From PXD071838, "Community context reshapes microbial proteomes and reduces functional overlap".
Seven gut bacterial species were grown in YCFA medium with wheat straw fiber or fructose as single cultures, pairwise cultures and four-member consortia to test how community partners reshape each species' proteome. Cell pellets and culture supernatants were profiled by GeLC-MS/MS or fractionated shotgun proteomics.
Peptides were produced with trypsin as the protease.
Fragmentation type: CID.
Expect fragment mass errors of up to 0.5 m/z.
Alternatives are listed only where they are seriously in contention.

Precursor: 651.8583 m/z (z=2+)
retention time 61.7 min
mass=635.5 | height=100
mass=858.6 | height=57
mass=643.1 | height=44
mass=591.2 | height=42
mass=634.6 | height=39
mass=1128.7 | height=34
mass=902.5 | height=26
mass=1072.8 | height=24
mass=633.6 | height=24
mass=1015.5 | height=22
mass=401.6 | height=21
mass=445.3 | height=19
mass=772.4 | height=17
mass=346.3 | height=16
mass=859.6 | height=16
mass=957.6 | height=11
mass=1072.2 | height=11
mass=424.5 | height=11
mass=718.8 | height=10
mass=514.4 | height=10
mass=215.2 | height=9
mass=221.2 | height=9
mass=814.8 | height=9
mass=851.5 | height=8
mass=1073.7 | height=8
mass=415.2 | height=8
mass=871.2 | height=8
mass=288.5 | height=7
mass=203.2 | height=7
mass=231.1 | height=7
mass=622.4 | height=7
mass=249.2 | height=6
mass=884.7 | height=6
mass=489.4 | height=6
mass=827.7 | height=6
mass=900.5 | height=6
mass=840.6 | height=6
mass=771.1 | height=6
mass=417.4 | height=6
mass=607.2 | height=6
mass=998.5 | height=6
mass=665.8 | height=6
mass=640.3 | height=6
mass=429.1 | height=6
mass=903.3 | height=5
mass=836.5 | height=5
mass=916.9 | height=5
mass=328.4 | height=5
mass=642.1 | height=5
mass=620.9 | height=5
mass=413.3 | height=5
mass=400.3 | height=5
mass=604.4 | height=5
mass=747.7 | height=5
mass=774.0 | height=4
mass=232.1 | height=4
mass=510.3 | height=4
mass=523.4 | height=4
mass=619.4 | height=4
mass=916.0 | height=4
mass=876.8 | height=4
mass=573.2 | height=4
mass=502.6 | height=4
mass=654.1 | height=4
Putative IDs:
1) MVDVSQELIIR	0.99
Calculated monoisotopic mass: 1301.7013 Da
Mass error: +0.6 ppm
Intensity explained: 46%
Cleavages seen: 6 of 10
Neutral mass: 1301.702 Da
Matched peaks: 203.2 = a2, 231.1 = b2, 288.5 = y2, 328.4 = b3-H2O, 346.3 = b3, 401.6 = y3, 417.4 = a4, 445.3 = b4, 514.4 = y4 or b5-H2O, 643.1 = precursor-H2O²⁺, 772.4 = b7-NH3, 840.6 = y7-H2O, 858.6 = y7, 859.6 = y7 iso1, 902.5 = b8, 957.6 = y8, 998.5 = b9-NH3, 1015.5 = b9, 1072.8 = y9, 1073.7 = y9 iso1, 1128.7 = b10